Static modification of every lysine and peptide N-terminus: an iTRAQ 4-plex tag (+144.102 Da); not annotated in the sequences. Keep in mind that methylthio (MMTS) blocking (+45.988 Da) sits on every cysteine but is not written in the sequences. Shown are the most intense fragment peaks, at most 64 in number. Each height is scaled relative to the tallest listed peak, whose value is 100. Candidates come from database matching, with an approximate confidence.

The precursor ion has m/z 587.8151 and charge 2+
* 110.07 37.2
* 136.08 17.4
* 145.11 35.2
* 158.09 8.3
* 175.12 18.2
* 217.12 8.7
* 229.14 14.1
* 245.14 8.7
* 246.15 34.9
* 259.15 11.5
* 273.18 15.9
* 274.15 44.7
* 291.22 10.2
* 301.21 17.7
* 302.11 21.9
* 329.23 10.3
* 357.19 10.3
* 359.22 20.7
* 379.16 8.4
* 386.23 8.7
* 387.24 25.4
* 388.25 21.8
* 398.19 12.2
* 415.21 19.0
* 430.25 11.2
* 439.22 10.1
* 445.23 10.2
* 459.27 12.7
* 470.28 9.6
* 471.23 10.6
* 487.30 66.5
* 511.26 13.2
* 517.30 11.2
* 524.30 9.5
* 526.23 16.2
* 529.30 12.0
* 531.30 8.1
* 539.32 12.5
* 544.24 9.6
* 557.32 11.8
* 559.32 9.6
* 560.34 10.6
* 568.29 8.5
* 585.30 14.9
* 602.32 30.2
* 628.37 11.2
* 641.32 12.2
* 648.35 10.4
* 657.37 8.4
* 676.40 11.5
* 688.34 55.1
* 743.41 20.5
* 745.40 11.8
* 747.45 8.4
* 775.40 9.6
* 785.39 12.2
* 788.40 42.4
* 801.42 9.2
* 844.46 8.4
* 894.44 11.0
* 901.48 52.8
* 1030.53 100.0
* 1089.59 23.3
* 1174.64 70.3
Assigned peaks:
- y1 +R, 175.12
- y2 +A, 246.15
- y4 +LQ, 487.30
- y5 +D, 602.32
- y6 +W, 788.40
- y7 +I, 901.48
- b1 +E, 274.15
- b2 +I, 387.24
- b4 +WD, 688.34
- b5 +L, 801.42
- y1-NH3, 158.09
- y3-NH3, 357.19
- y4-NH3, 470.28
- y5-NH3, 585.30
Call: EIWDLQAR [near certain, 99%]
Modified residues: only the fixed ones
Molecular formula: C50[13C]3H83N14[15N]O15
Precursor error: -9.2 ppm
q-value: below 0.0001
Protein match: Poly(A) polymerase I (pcnB, A0A179BM51)
Measured neutral mass: 1173.616 Da
Residues the ladder does not order: none

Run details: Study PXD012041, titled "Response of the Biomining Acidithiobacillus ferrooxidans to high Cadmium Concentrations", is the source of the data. Biological source: Acidithiobacillus ferrooxidans ATCC 53993. Sample details: strain: ATCC 53993; material: cells; itraq mix: control (114), adapted to 100 mM CdSO4 (115), 60 min shock in 75 mM CdSO4 (116). Cleaved with trypsin. Spectra were acquired on TripleTOF 5600.